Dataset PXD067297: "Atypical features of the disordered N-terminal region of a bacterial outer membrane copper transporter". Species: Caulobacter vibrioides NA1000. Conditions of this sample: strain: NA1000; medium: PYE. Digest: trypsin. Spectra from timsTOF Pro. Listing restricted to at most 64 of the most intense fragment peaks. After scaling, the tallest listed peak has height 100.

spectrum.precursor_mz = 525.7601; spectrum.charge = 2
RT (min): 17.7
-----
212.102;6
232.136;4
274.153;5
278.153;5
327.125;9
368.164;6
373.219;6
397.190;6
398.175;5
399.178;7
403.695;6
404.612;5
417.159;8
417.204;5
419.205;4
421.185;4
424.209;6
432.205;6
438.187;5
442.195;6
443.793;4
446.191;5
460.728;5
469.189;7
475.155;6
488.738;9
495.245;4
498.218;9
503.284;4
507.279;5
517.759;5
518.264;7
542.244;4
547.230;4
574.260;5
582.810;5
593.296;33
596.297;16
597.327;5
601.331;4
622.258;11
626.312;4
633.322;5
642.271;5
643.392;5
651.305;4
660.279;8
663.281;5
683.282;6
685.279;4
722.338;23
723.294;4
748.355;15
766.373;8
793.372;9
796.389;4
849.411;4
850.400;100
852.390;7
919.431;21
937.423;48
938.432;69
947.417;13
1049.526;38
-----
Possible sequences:
- ISGAESEVMK (confidence 99%)
Modified residues: none
Elemental formula: C43H75N11O17S
Theoretical neutral mass: 1049.5063 Da
Error: -0.6 ppm
Taxon: Caulobacter vibrioides
Peaks accounted for:
-----
212.102;6 (?)
232.136;4 (?)
274.153;5 (?)
278.153;5 (y2)
327.125;9 (?)
368.164;6 (?)
373.219;6 (?)
397.190;6 (y7++)
398.175;5 (?)
399.178;7 (?)
403.695;6 (?)
404.612;5 (?)
417.159;8 (internal AESE)
417.204;5 (?)
419.205;4 (?)
421.185;4 (?)
424.209;6 (?)
432.205;6 (?)
438.187;5 (?)
442.195;6 (?)
443.793;4 (?)
446.191;5 (?)
460.728;5 (?)
469.189;7 (?)
475.155;6 (?)
488.738;9 (?)
495.245;4 (?)
498.218;9 (?)
503.284;4 (?)
507.279;5 (?)
517.759;5 (?)
518.264;7 (?)
542.244;4 (?)
547.230;4 (?)
574.260;5 (?)
582.810;5 (?)
593.296;33 (y5)
596.297;16 (?)
597.327;5 (?)
601.331;4 (?)
622.258;11 (?)
626.312;4 (?)
633.322;5 (?)
642.271;5 (?)
643.392;5 (?)
651.305;4 (?)
660.279;8 (?)
663.281;5 (?)
683.282;6 (?)
685.279;4 (?)
722.338;23 (y6)
723.294;4 (?)
748.355;15 (?)
766.373;8 (?)
793.372;9 (y7)
796.389;4 (?)
849.411;4 (?)
850.400;100 (y8)
852.390;7 (?)
919.431;21 (y9-H2O)
937.423;48 (y9)
938.432;69 (?)
947.417;13 (?)
1049.526;38 (?)
-----